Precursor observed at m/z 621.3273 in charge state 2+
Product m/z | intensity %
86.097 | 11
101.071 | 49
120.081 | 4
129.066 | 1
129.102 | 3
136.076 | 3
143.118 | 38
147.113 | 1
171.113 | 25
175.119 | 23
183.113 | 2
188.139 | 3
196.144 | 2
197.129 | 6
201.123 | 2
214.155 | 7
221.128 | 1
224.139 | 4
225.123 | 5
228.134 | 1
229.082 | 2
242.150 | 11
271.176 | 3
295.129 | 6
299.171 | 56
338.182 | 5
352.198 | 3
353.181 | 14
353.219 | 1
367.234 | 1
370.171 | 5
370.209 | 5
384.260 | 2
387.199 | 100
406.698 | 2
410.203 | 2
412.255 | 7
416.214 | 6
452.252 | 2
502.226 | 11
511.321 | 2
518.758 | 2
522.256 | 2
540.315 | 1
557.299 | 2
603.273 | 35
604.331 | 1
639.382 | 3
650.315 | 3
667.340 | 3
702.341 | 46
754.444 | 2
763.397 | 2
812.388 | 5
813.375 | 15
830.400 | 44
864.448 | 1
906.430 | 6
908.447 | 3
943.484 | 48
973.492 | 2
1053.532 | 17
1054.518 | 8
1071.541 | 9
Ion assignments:
175.12 y1 +R
387.20 y3 +PD
502.23 y4 +D
603.27 y5 +T
702.34 y6 +V
830.40 y7 +Q
943.48 y8 +L
1071.54 y9 +Q
171.11 b2 +GI
299.17 b3 +Q
412.26 b4 +L
540.32 b5 +Q
639.38 b6 +V
370.17 y3-NH3
812.39 y7-H2O
813.38 y7-NH3
406.70 y7-H2O++
1053.53 y9-H2O
1054.52 y9-NH3
143.12 a2
271.18 a3
384.26 a4
183.11 VT-H2O internal
201.12 VT internal
214.16 IQ-CO internal
228.13 QV internal
242.15 IQ internal
370.21 QLQ internal
86.10 immonium L/I
101.07 immonium Q
Putative IDs: {"GIQLQVTDPDR": "near certain"}
Modifications: none
Chemical formula: C52H88N16O19
Monoisotopic mass: 1240.6412 Da
Error: -0.9 ppm
Matched intensity: 85%
Backbone bonds with an ion: 8 of 10
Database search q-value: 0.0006
Protein: Uncharacterized protein (NVIE_016740, A0A060HS03)
Protein's organism: Nitrososphaera viennensis
Measured neutral mass: 1240.640 Da
Peptide ends: one end was not made by the enzyme

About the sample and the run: Sample: Nitrososphaera viennensis EN76. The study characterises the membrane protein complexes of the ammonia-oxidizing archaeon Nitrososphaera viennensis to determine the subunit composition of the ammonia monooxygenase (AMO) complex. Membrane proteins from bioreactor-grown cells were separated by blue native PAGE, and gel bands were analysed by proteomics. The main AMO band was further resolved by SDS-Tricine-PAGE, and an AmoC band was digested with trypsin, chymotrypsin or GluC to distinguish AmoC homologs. Digest: trypsin. Acquired on Q Exactive HF. Note that fragments of known charge are reported as if singly charged.